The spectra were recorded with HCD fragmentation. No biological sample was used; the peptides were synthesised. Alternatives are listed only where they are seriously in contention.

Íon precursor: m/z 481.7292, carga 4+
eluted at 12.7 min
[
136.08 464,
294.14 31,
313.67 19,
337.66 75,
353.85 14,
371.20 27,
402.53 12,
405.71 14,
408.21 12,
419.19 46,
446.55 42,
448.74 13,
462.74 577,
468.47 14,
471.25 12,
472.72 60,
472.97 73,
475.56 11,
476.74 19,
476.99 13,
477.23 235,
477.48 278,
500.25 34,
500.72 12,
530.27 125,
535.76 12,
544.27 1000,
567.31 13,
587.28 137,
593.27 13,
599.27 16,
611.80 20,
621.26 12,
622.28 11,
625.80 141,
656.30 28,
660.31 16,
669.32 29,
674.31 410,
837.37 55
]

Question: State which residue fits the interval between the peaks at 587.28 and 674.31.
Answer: A difference of 87.03 is observed; it matches serine (S), residue mass 87.03.

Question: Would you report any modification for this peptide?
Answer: Modifications to report: none.

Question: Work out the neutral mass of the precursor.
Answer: Neutral mass = 4 × (m/z − 1.00728) = 1922.888 Da.

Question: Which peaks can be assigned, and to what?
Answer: 371.20 y_3 +SHK; 500.25 y_4 +E; 587.28 y_5 +S; 294.14 y_5++; 674.31 y_6 +S; 337.66 y_6++; 837.37 y_7 +Y; 419.19 y_7++; 500.72 y_8++ +Y; 313.67 b_5++; 405.71 b_7++ +PS; 462.74 b_8++ +N; 544.27 b_9++ +Y; 625.80 b_10++ +Y; 669.32 b_11++ +S; 446.55 b_11+++; 593.27 b_15+++; 656.30 y_6-H2O; 535.76 b_9-NH3++; 660.31 b_11-H2O++; 477.23 p-H2O++++; 477.48 p-NH3++++; 136.08 Imm-Y

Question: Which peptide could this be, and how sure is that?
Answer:
1. RPRSEPSNYYSSESHK [0.99]

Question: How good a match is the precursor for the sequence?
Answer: Calc. m/z 481.7291, error +0.3 ppm.

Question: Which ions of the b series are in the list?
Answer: b5, b7, b8, b9, b10, b11 and b15.

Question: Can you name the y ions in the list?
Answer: y3, y4, y5, y6, y7 and y8.

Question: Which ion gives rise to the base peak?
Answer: Assignment for m/z 544.27: b_9++, i.e. the first 9 residues (RPRSEPSNY), charge 2+.